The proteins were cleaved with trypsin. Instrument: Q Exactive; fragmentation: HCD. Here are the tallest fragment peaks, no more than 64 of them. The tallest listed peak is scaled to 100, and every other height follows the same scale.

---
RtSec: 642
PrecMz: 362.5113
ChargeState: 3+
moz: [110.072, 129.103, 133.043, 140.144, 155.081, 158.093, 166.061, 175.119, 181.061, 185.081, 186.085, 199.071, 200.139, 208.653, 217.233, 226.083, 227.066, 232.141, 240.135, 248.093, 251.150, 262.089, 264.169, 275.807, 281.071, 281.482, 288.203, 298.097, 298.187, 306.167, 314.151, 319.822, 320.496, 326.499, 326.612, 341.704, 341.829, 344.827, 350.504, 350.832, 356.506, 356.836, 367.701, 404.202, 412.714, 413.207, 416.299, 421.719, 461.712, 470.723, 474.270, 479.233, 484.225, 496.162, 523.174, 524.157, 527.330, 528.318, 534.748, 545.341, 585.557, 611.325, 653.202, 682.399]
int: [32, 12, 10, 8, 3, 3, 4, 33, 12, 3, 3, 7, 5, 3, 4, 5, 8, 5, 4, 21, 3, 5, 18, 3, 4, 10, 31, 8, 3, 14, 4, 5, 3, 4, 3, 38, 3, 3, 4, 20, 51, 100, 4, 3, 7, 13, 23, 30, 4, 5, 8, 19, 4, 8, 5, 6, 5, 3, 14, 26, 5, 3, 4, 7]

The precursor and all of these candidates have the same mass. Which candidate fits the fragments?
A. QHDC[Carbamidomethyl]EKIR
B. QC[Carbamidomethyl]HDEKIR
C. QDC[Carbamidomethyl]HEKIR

C (QDC[Carbamidomethyl]HEKIR).

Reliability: 0.99
Assigned peaks:
175.119 y1
288.203 y2
416.299 y3
208.653 y3^2
545.341 y4
682.399 y5
341.704 y5^2
421.719 y6^2
281.482 y6^3
479.233 y7^2
319.822 y7^3
158.093 y1-NH3
200.139 y3-NH3^2
527.330 y4-H2O
528.318 y4-NH3
264.169 y4-H2O^2
412.714 y6-H2O^2
413.207 y6-NH3^2
470.723 y7-NH3^2
226.083 b2-H2O
227.066 b2-NH3
523.174 b4-H2O
524.157 b4-NH3
262.089 b4-H2O^2
653.202 b5-NH3
326.612 b5-H2O^2
356.506 parent-H2O^3
356.836 parent-NH3^3
298.097 internal C[Carbamidomethyl]H
110.072 imm H
133.043 imm C(cam)